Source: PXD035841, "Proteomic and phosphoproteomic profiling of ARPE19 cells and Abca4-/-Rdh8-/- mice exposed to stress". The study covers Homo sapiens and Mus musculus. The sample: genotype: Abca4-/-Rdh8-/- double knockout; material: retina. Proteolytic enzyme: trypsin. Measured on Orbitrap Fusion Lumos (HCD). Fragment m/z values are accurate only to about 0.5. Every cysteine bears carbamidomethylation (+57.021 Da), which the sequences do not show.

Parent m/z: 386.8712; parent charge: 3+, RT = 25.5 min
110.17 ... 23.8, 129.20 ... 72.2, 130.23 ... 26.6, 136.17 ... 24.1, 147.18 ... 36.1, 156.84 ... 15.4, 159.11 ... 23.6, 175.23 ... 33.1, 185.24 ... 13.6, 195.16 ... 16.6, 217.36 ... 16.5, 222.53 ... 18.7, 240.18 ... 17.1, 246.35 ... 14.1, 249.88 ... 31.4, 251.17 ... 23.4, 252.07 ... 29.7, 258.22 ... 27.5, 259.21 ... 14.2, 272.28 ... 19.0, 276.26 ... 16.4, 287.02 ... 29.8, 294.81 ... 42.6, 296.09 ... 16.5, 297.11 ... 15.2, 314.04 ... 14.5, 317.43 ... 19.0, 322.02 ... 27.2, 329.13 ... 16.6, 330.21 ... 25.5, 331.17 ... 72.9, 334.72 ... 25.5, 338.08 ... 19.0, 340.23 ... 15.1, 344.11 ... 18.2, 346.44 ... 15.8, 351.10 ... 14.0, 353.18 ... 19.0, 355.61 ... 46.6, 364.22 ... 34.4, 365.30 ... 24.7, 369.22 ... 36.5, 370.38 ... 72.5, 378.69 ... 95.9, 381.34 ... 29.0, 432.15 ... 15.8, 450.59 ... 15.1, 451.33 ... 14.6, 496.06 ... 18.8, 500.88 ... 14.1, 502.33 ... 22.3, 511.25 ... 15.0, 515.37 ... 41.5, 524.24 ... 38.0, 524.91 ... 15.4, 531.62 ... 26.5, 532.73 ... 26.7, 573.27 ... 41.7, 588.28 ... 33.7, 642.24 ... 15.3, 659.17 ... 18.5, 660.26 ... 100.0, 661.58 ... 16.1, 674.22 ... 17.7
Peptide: AGQLESGFPRP 80%
Peak labels: 660.26 y6 | 331.17 y6^2 | 370.38 b4 | 129.20 b2 | 573.27 y5 | 369.22 y3 | 353.18 b4-NH3 | 272.28 y2